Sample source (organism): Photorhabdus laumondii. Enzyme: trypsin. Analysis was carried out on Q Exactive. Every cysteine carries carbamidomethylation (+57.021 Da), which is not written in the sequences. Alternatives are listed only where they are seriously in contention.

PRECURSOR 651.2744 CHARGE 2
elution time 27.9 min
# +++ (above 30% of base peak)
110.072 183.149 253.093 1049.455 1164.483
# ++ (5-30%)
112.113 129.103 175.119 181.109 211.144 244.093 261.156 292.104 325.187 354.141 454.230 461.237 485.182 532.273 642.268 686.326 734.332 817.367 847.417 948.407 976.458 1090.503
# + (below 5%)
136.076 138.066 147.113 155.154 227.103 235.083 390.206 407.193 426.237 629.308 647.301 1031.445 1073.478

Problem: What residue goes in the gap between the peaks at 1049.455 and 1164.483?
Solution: Taking the difference yields 115.028, in agreement with aspartate (D), residue mass 115.027.

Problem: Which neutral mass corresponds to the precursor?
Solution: That works out to 1300.534 Da: (m/z − 1.00728) × 2.

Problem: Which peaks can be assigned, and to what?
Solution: 110.072 imm H | 136.076 imm Y | 175.119 y1 | 235.083 b2-18 | 253.093 b2 | 354.141 b3 | 485.182 b4 | 629.308 y5 | 642.268 prec-18^2 | 686.326 y6 | 817.367 y7 | 948.407 y8 | 1031.445 y9-18 | 1049.455 y9 | 1164.483 y10

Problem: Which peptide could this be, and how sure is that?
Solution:
#1 HDTMMGGFSYR (confident, 99%)